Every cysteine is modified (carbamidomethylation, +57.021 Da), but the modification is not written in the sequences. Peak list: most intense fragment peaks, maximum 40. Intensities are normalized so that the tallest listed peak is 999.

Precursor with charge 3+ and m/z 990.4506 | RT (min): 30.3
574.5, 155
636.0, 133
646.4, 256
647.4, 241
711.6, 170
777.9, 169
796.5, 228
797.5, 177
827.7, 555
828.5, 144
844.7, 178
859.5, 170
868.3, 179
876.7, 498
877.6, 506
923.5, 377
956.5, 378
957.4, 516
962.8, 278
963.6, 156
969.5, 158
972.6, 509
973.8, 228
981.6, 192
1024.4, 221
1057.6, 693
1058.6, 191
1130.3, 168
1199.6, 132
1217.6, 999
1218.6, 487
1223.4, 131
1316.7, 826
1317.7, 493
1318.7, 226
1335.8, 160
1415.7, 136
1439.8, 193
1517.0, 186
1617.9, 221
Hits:
1. M[Oxidation]KQGIHPDYHETTVVCTCGNTFTTR (0.99)
Elemental formula: C124H193N37O42S3
Theoretical neutral mass: 2968.3266 Da
Bond coverage: 10 of 24
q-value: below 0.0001
Peak assignments:
796.5: y7+
956.5: y8+
1057.6: y9+
1217.6: y10+
1316.7: y11+
1415.7: y12+
1617.9: y14+
1024.4: y17++
1130.3: y19++
574.5: b5+
711.6: b6+
923.5: b8+
777.9: b13++
827.7: b14++
876.7: b15++
957.4: b16++
1199.6: y10-H2O+
1335.8: b11-NH3+
1058.6: y9+ M+1
1218.6: y10+ M+1
1317.7: y11+ M+1

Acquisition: Source organism: Cutibacterium granulosum DSM 20700. Peptides were produced with trypsin as the protease. These are CID spectra acquired on Orbitrap Fusion Lumos. Fragment tolerance: 0.5 m/z.